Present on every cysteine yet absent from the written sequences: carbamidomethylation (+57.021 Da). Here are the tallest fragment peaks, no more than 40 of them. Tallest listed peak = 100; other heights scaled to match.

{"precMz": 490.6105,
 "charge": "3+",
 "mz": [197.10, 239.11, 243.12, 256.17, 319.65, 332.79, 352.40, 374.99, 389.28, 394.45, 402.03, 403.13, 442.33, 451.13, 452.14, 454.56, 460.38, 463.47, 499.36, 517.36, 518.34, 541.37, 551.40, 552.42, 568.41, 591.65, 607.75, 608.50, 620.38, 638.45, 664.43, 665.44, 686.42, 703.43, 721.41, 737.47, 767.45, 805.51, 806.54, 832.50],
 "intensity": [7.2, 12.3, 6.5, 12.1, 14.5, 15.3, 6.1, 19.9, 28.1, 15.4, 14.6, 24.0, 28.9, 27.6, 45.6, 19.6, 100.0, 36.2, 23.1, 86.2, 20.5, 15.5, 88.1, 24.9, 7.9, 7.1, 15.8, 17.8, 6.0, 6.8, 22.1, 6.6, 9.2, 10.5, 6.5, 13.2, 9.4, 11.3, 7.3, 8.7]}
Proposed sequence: VRPVVSQ[Ammonia-loss]GFGATIR, 90%
Modifications: ammonia loss on Q7
Calculated monoisotopic mass: 1468.8150 Da
Error: -3.7 ppm
Bonds covered: 7 of 13
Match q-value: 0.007
Order not fixed by the main ion series: V1-R2, P3-V5, G10-A11, T12-R14
Ion assignments:
mz,ion
239.11,b2-NH3
256.17,b2
319.65,b6^2
332.79,y6^2
352.40,y7-H2O^2
389.28,y3
442.33,y4-H2O
460.38,y4 or y9^2
499.36,y5-H2O
517.36,y5
518.34,y5 isotope
541.37,b11^2
551.40,b5
552.42,b5 isotope
607.75,y12^2
620.38,b6-H2O
638.45,b6
664.43,y6
665.44,y6 isotope
703.43,y7-H2O
721.41,y7
832.50,y8

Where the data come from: Material from Populus tremula x Populus alba was analysed. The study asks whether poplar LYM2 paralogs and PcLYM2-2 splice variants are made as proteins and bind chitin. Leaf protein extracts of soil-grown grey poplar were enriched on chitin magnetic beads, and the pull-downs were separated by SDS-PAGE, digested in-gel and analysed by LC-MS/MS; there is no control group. Experimental condition: strain: INRA 717-1B4; material: leaf; extract: chitin bead affinity pull-down, SDS-PAGE gel slice in-gel tryptic digest. Enzymatic digestion was performed using trypsin. Measured on LTQ Orbitrap Velos. Fragment tolerance: 0.5 m/z.